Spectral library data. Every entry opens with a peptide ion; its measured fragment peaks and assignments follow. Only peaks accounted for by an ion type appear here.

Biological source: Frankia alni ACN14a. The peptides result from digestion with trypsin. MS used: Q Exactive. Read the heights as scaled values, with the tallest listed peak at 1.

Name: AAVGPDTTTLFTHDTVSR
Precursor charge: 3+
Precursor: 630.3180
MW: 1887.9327
m/e RelativeIntensity assignment
143.082 0.42 b2
175.120 0.29 y1
228.135 0.13 int(AVG)
242.151 0.17 b3
270.109 0.24 int(GPD)
314.135 0.14 int(PDT)
462.266 0.33 y4
538.279 0.16 y9²⁺
577.294 0.25 y5
588.802 0.25 y10²⁺
639.326 0.34 y11²⁺
689.853 0.41 y12²⁺
714.355 0.40 y6
747.365 0.31 y13²⁺
795.893 0.31 y14²⁺
815.400 0.85 y7
824.402 0.68 y15²⁺
962.469 1.00 y8
1075.555 0.45 y9
1176.601 0.47 y10
1277.649 0.24 y11
Reliability: 99%

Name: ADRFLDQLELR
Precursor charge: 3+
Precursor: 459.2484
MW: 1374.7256
m/e RelativeIntensity assignment
101.071 0.21 Imm-Q
120.081 0.28 Imm-F
158.093 0.18 y1-NH3
175.119 1.00 y1
271.177 0.12 y2-NH3
288.202 0.85 y2
320.693 0.13 y5-H2O²⁺
343.173 0.22 b3
399.240 0.21 y3-H2O
417.246 0.91 y3
490.239 0.27 b4
530.331 0.65 y4
532.287 0.15 int(DRFL)
575.333 0.19 a5
603.321 0.45 b5
641.364 0.44 y5-NH3
658.391 0.17 y5
718.353 0.60 b6
846.413 0.34 b7
Reliability: 99%